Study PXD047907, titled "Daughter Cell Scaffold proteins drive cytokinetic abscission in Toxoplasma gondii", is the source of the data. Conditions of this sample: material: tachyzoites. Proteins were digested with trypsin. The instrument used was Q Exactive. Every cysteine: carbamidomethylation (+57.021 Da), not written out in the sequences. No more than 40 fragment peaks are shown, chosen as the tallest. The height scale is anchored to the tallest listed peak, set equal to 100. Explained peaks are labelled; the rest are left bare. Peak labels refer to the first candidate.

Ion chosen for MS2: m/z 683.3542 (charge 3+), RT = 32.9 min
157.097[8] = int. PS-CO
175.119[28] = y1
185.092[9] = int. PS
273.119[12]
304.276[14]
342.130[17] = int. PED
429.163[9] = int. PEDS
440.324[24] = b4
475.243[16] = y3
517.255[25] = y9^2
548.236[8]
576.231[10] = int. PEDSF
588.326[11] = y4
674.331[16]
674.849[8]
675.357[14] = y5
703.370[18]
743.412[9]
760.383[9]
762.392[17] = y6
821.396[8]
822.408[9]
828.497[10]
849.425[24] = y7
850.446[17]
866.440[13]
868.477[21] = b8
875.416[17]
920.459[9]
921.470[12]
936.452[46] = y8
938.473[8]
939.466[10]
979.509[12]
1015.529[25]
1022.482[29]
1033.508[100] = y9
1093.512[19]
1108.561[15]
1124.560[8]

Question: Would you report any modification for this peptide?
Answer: Modifications to report: none.

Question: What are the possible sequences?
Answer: KLVVPEDSFPSSSSLYHR
Probability correct: 99%

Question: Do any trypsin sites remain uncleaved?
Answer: Missed sites: 1, after K1.

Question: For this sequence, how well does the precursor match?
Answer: The calculated m/z comes out at 683.3531, for an error of +1.6 ppm.

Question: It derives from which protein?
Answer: Nudix-type motif 9 isoform a family protein (TGGT1_247220, S7V1E9), residues 102 to 119.

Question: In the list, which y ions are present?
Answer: y1, y3, y4, y5, y6, y7, y8 and y9.